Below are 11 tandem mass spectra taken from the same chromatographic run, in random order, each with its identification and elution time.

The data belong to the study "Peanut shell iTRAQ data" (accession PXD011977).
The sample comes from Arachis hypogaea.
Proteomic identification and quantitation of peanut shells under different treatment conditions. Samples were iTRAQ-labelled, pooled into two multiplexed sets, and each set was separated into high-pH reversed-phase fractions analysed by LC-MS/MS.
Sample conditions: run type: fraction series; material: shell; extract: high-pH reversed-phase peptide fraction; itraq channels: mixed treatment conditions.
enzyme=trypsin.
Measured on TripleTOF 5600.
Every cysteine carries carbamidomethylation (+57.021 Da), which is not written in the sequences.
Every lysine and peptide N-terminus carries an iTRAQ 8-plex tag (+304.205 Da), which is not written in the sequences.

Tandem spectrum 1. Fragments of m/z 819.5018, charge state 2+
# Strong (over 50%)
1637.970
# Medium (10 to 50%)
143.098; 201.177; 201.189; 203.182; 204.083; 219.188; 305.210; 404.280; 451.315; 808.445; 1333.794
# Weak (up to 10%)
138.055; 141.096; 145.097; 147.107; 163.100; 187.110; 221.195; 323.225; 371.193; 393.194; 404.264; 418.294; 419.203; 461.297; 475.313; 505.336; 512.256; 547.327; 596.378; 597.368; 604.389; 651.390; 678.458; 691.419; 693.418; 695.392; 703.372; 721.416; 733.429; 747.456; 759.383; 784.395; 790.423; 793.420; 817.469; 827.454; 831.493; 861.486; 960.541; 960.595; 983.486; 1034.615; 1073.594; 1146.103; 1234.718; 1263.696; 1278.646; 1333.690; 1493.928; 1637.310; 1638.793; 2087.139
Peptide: VTVEQVINK
Probability: 99%
Marked peaks:
m/z 305.210: cleaved tag
m/z 404.280: b1
m/z 451.315: y1
m/z 505.336: b2
m/z 604.389: b3
m/z 678.458: y3
m/z 733.429: b4
m/z 861.486: b5
m/z 960.541: b6
m/z 1034.615: y6
m/z 1234.718: y8
Recorded at 19.1 min

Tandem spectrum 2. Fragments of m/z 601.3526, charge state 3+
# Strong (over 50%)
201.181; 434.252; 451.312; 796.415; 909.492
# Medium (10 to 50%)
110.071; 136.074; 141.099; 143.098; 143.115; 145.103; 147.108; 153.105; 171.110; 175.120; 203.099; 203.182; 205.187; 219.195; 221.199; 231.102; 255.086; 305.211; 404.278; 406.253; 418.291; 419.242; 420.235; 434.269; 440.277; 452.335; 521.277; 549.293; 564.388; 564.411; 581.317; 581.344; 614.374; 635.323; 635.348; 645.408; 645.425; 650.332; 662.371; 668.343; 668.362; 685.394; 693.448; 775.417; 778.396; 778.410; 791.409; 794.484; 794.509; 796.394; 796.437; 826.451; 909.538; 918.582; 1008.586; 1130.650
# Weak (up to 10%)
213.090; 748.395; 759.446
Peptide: EFSQLVTEIK
Probability: 99%
Marked peaks:
m/z 305.211: cleaved tag
m/z 406.253: a1
m/z 434.252: b1
m/z 451.312: y1
m/z 564.411: y2
m/z 581.317: b2
m/z 650.332: b3-H2O
m/z 668.362: b3
m/z 693.448: y3
m/z 778.410: b4-H2O
m/z 794.484: y4
m/z 796.415: b4
m/z 909.492: b5
m/z 1008.586: b6
Recorded at 35.0 min

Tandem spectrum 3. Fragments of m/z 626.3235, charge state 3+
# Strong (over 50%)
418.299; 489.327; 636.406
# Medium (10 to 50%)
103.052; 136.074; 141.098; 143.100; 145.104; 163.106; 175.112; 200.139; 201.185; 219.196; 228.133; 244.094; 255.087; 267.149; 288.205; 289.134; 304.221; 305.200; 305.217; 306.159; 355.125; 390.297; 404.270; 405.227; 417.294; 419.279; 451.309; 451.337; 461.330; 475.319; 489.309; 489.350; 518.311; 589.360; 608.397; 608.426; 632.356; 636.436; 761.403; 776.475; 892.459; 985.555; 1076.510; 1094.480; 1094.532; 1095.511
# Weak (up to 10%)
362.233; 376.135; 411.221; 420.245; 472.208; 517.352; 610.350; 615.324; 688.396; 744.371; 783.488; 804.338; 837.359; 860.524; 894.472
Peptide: LAFFSDMENLVMR
Probability: 99%
Marked peaks:
m/z 289.134: y2-NH3
m/z 306.159: y2
m/z 390.297: a1
m/z 405.227: y3
m/z 418.299: b1
m/z 461.330: a2
m/z 489.327: b2
m/z 518.311: y4
m/z 608.397: a3
m/z 615.324: y5-NH3
m/z 632.356: y5
m/z 636.406: b3
m/z 744.371: y6-NH3
m/z 761.403: y6
m/z 1094.480: y9
Recorded at 60.2 min

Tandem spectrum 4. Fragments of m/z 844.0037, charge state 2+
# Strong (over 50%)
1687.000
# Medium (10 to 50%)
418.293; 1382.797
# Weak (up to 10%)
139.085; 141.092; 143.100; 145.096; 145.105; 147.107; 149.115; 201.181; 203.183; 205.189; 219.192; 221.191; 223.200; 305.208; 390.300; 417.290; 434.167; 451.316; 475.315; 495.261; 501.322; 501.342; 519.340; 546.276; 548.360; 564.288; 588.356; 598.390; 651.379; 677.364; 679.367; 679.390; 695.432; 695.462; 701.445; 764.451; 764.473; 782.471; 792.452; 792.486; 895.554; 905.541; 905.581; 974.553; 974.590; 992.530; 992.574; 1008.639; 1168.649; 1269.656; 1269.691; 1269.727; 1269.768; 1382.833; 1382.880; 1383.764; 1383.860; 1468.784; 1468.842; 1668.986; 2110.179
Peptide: LTCIISPFK
Probability: 99%
Marked peaks:
m/z 390.300: a1
m/z 418.293: b1
m/z 451.316: y1
m/z 501.342: b2-H2O
m/z 519.340: b2
m/z 598.390: y2
m/z 651.379: a3
m/z 679.367: b3
m/z 695.432: y3
m/z 764.451: y4-H2O
m/z 782.471: y4
m/z 792.452: b4
m/z 895.554: y5
m/z 905.541: b5
m/z 974.553: b6-H2O
m/z 992.574: b6
m/z 1008.639: y6
m/z 1168.649: y7
m/z 1269.727: y8
m/z 1687.000: p
Recorded at 37.1 min

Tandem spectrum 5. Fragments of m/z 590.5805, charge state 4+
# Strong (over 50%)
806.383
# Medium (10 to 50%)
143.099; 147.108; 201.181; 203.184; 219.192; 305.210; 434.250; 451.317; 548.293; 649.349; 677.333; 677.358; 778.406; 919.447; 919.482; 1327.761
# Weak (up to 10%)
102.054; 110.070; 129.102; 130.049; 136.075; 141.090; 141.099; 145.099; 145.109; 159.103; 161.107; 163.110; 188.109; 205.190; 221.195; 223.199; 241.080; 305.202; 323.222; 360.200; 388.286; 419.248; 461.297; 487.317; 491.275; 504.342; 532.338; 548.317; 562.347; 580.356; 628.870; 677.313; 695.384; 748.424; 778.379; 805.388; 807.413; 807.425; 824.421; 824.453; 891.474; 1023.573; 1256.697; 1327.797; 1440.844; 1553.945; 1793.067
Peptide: EGGEEIIAKEDEK
Probability: 99%
Marked peaks:
m/z 102.054: immonium E
m/z 305.210: cleaved tag
m/z 434.250: b1
m/z 451.317: y1
m/z 491.275: b2
m/z 504.342: internal-AK
m/z 548.293: b3
m/z 562.347: y2-H2O
m/z 580.356: y2
m/z 628.870: y5²⁺
m/z 677.333: b4
m/z 695.384: y3
m/z 778.379: a5
m/z 806.383: b5
m/z 807.413: y4-NH3
m/z 824.421: y4
m/z 824.453: b10-NH3²⁺
m/z 891.474: a6
m/z 919.482: b6
m/z 1327.761: y6
m/z 1440.844: y7
m/z 1553.945: y8
Recorded at 12.4 min

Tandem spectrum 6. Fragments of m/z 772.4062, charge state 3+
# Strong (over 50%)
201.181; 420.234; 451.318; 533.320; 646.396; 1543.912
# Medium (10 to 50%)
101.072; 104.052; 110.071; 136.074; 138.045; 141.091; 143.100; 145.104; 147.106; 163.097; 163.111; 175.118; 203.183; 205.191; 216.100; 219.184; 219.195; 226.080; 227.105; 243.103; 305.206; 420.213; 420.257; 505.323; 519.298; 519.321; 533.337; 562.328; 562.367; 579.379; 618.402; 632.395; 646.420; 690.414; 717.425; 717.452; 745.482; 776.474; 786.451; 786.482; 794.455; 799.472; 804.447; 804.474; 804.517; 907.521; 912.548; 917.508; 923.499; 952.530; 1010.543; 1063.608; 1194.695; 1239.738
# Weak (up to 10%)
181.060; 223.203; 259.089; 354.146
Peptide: DLLASMQNQSESQQK
Probability: 99%
Marked peaks:
m/z 101.072: immonium Q
m/z 104.052: immonium M
m/z 420.234: b1
m/z 451.318: y1
m/z 505.323: a2
m/z 533.320: b2
m/z 579.379: y2
m/z 618.402: a3
m/z 646.420: b3
m/z 690.414: y3-NH3
m/z 717.452: b4
m/z 794.455: y4
m/z 804.474: b5
m/z 917.508: b6-H2O
m/z 923.499: y5
m/z 1010.543: y6
Recorded at 19.0 min

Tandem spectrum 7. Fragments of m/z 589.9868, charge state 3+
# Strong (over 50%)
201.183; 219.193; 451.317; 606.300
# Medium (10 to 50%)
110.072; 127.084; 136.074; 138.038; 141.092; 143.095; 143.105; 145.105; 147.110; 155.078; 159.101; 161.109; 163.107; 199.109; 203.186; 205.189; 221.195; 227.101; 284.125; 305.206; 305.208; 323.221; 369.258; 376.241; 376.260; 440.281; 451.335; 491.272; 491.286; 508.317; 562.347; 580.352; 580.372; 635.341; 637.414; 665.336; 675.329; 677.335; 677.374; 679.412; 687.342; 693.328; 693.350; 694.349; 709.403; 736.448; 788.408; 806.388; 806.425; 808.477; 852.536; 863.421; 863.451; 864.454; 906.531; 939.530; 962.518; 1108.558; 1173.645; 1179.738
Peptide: ADDSIGPEVEK
Probability: 98%
Marked peaks:
m/z 284.125: internal-GPE
m/z 451.317: y1
m/z 491.272: b2
m/z 562.347: y2-H2O
m/z 580.352: y2
m/z 606.300: b3
m/z 665.336: a4
m/z 675.329: b4-H2O
m/z 693.328: b4
m/z 788.408: b5-H2O
m/z 806.425: b5
m/z 808.477: y4
m/z 863.451: b6
Recorded at 11.1 min

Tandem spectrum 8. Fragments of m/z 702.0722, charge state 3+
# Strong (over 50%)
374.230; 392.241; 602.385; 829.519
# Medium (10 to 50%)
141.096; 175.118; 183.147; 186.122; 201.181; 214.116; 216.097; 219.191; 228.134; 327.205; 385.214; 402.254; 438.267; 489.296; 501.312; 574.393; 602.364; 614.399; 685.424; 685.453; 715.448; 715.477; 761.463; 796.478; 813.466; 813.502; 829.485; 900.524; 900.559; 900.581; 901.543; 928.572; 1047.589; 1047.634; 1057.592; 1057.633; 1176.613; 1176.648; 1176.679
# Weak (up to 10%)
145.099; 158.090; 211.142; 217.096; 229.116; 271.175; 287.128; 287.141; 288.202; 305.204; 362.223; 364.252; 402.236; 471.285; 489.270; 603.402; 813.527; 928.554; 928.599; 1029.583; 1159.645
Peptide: SPLLNVEFSQALVNIR
Probability: 99%
Marked peaks:
m/z 158.090: y1-NH3
m/z 175.118: y1
m/z 183.147: internal-PL-CO
m/z 186.122: internal-NV-CO
m/z 211.142: internal-PL
m/z 214.116: internal-NV
m/z 216.097: internal-SQ
m/z 228.134: internal-LN
m/z 229.116: internal-VE
m/z 271.175: y2-NH3
m/z 288.202: y2
m/z 327.205: internal-LNV
m/z 364.252: a1
m/z 385.214: y3-NH3
m/z 392.241: b1
m/z 438.267: internal-PLLN
m/z 471.285: b2-H2O
m/z 489.296: b2
m/z 501.312: y4
m/z 574.393: a3
m/z 602.385: b3
m/z 614.399: y5
m/z 685.424: y6
m/z 715.477: b4
m/z 796.478: y7-NH3
m/z 813.502: y7
m/z 829.519: b5
m/z 900.524: y8
m/z 900.581: a6
m/z 928.572: b6
m/z 1029.583: y9-H2O
m/z 1047.589: y9
m/z 1057.633: b7
m/z 1176.648: y10
Recorded at 47.5 min

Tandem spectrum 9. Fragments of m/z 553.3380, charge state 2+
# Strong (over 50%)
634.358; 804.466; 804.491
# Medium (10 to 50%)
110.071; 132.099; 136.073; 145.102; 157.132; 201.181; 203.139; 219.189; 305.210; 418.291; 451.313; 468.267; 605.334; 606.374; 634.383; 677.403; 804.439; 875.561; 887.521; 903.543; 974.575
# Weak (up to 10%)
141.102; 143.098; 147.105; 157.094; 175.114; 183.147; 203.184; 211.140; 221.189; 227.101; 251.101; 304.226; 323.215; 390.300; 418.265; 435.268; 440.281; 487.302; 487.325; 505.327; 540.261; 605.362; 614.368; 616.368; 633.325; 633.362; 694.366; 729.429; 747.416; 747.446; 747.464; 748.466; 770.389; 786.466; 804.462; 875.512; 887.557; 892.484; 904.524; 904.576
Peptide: ISELGVAI
Probability: 99%
Marked peaks:
m/z 203.139: y2
m/z 305.210: cleaved tag
m/z 390.300: a1
m/z 418.291: b1
m/z 487.325: b2-H2O
m/z 505.327: b2
m/z 606.374: a3
m/z 616.368: b3-H2O
m/z 634.383: b3
m/z 747.464: b4
m/z 786.466: b5-H2O
m/z 804.466: b5
m/z 903.543: b6
m/z 974.575: b7
Recorded at 41.9 min

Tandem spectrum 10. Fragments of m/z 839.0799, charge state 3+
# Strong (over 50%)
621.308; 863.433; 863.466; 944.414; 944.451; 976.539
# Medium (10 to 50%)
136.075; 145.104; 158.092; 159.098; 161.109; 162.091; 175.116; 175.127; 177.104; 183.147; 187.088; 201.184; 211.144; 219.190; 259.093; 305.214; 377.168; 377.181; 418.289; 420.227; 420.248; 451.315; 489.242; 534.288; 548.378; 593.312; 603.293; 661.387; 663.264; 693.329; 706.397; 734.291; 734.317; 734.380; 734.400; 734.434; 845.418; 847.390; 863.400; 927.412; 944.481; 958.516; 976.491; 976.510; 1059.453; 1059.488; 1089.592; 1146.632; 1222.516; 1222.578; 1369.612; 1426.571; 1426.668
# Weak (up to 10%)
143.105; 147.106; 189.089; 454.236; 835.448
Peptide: DGGSLEILGFYDPLAGNDSDR
Probability: 99%
Marked peaks:
m/z 136.075: immonium Y
m/z 158.092: y1-NH3
m/z 175.116: y1
m/z 189.089: y3²⁺
m/z 211.144: internal-PL
m/z 305.214: cleaved tag
m/z 377.181: y3
m/z 534.288: b3
m/z 603.293: b4-H2O
m/z 621.308: b4
m/z 663.264: y6
m/z 734.317: y7
m/z 734.400: b5
m/z 835.448: a6
m/z 845.418: b6-H2O
m/z 847.390: y8
m/z 863.433: b6
m/z 927.412: y9-NH3
m/z 944.451: y9
m/z 958.516: b7-H2O
m/z 976.539: b7
m/z 1059.453: y10
m/z 1089.592: b8
m/z 1146.632: b9
m/z 1222.516: y11
m/z 1369.612: y12
Recorded at 52.3 min

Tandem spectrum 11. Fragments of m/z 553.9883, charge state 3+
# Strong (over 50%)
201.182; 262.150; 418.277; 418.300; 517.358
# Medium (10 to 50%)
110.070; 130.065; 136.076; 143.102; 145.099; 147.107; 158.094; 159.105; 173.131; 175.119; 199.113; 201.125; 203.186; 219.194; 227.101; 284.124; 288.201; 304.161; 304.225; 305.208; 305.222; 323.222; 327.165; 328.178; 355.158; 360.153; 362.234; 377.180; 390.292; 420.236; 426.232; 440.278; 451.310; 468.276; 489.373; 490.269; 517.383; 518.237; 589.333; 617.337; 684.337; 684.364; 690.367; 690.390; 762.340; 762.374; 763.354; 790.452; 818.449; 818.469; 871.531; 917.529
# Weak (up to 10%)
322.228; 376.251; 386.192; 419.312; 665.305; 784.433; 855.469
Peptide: LVPEGAVTVIDSR
Probability: 99%
Marked peaks:
m/z 158.094: y1-NH3
m/z 175.119: y1
m/z 262.150: y2
m/z 284.124: internal-PEG
m/z 360.153: y3-NH3
m/z 377.180: y3
m/z 418.300: b1
m/z 489.373: a2
m/z 490.269: y4
m/z 517.358: b2
m/z 589.333: y5
m/z 690.367: y6
m/z 871.531: b6
Recorded at 27.2 min